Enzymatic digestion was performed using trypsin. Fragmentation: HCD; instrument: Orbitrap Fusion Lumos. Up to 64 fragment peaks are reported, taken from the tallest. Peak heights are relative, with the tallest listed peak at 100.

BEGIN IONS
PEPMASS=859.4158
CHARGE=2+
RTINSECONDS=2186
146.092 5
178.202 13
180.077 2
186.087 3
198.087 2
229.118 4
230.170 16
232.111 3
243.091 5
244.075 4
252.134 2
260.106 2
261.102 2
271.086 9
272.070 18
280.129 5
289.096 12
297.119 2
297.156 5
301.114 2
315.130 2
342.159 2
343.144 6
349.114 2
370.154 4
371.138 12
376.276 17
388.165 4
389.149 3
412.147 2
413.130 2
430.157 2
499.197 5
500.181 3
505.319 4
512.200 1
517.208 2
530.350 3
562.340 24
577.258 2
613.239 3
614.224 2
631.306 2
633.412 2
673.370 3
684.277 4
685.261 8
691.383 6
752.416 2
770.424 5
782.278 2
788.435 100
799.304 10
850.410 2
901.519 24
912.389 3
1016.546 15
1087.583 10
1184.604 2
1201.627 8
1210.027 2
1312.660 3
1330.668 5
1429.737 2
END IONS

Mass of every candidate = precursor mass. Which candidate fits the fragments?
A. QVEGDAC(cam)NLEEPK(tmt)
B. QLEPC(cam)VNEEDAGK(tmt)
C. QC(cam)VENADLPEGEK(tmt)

Answer: C, QC(cam)VENADLPEGEK(tmt). Matching b and y ions: 1 for A, 1 for B and 14 for C.

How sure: very high
Labelled peaks: 186.09 -> int(NA) | 229.12 -> int(VE) | 230.17 -> intact tag | 232.11 -> int(C(cam)V-CO) | 260.11 -> int(C(cam)V) | 261.10 -> a(2)+ | 271.09 -> b(2)-H2O+ | 272.07 -> b(2)-NH3+ | 289.10 -> b(2)+ | 297.12 -> int(ENA-H2O) | 301.11 -> int(NAD) | 315.13 -> int(ENA) | 370.15 -> b(3)-H2O+ | 371.14 -> b(3)-NH3+ | 376.28 -> y(1)+ | 388.17 -> b(3)+ | 389.15 -> int(C(cam)VE) | 430.16 -> int(ENAD) | 499.20 -> b(4)-H2O+ | 500.18 -> b(4)-NH3+ | 505.32 -> y(2)+ | 517.21 -> b(4)+ | 562.34 -> y(3)+ | 613.24 -> b(5)-H2O+ | 614.22 -> b(5)-NH3+ | 673.37 -> y(4)-H2O+ | 684.28 -> b(6)-H2O+ | 685.26 -> b(6)-NH3+ | 691.38 -> y(4)+ | 770.42 -> y(5)-H2O+ | 788.44 -> y(5)+ | 799.30 -> b(7)-H2O+ | 850.41 -> precursor-H2O++ | 901.52 -> y(6)+ | 912.39 -> b(8)-H2O+ | 1016.55 -> y(7)+ | 1087.58 -> y(8)+ | 1184.60 -> y(9)-NH3+ | 1201.63 -> y(9)+ | 1312.66 -> y(10)-H2O+ | 1330.67 -> y(10)+ | 1429.74 -> y(11)+